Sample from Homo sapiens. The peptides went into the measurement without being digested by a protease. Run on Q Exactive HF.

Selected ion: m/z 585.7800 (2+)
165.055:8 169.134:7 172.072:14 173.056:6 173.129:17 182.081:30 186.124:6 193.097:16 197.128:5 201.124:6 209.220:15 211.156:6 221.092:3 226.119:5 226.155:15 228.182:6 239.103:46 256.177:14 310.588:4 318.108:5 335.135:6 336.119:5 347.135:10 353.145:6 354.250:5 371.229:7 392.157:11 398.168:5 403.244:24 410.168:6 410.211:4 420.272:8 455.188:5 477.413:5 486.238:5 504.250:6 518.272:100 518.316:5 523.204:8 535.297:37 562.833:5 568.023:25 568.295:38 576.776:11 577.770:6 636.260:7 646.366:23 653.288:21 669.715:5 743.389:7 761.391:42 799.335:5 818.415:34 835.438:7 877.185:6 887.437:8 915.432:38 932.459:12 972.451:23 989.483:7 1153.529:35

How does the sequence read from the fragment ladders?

The precursor ion (m/z 585.7800, charge 2+) has a neutral mass of 1169.545 Da.

y series, reading in from the C-terminus, initial value water plus a proton (19.018):
y1 182.081: +163.063 = Y
y2 239.103: +57.022 = G
y3 353.145: +114.042 = N
y4 410.168: +57.023 = G
y6 653.288: +243.120 = perhaps D + K, or G + W, or R + S (order unknown)
Taking the last y ion from MH+ leaves 517.26 = a gap of unknown composition

b series, N-terminal residue first, counted from a proton (1.007):
b2 256.177: +255.170 = perhaps R + V (order unknown)
b3 403.244: +147.067 = F
b4 518.272: +115.028 = D
b5 646.366: +128.094 = K
b6 761.391: +115.025 = D
b7 818.415: +57.024 = G
b8 932.459: +114.044 = N
b9 989.483: +57.024 = G
MH+ - H2O - last b ion: 163.06 = Y

Combined: (255.170 Da)FDKDGNGY. These steps give only the mass of each gap.

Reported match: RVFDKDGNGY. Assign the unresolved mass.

255.170 Da is RV, whose residues add up to 255.170.
Whole peptide: calculated 1169.547 Da, measured 1169.545.

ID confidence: 0.99
Annotated peaks:
- 172.072: int(GN)
- 173.056: int(DG)
- 182.081: y1
- 221.092: y2-H2O
- 228.182: a2
- 239.103: y2
- 256.177: b2
- 335.135: y3-H2O
- 336.119: y3-NH3
- 353.145: y3
- 392.157: y4-H2O
- 403.244: b3
- 410.168: y4
- 486.238: b9-H2O^2
- 518.272: b4
- 576.776: p-H2O^2
- 636.260: y6-NH3
- 646.366: b5
- 653.288: y6
- 743.389: b6-H2O
- 761.391: b6
- 818.415: b7
- 915.432: b8-NH3
- 932.459: b8
- 972.451: b9-NH3
- 989.483: b9